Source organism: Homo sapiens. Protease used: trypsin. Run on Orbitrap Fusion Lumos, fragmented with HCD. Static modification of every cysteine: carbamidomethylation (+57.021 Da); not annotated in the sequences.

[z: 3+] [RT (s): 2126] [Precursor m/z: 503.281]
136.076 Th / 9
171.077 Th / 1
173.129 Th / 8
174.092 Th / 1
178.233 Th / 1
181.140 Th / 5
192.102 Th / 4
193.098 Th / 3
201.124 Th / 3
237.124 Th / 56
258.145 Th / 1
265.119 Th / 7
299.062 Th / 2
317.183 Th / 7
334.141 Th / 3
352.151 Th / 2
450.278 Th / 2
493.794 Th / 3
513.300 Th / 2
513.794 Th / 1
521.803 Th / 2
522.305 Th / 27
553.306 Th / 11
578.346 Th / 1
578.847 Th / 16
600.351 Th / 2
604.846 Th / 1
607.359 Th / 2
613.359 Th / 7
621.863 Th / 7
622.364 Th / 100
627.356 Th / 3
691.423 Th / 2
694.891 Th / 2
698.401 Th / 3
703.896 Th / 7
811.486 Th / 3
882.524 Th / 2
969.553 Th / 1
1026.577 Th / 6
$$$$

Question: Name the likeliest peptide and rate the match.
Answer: TYSLGSALR[+6.0201]PSTSR[+6.0201] [very strong, 99%]

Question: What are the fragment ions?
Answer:
  181.140 y1
  553.306 y5
  450.278 y8++
  493.794 y9++
  522.305 y10++
  578.847 y11++
  622.364 y12++
  703.896 y13++
  265.119 b2
  352.151 b3
  698.401 y6-NH3
  811.486 y7-NH3
  882.524 y8-NH3
  969.553 y9-NH3
  1026.577 y10-NH3
  513.300 y10-H2O++
  513.794 y10-NH3++
  613.359 y12-H2O++
  694.891 y13-H2O++
  334.141 b3-H2O
  237.124 a2
  173.129 internal-SL-CO
  201.124 internal-SL
  258.145 internal-SLG
  136.076 immonium Y

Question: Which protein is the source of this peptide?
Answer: Vimentin (VIM, P08670), residues 37 to 50.

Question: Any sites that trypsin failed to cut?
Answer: None were missed.

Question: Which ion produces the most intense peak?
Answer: The m/z 622.364 peak is y12++, meaning the last 12 residues (SLGSALRPSTSR), charge 2+.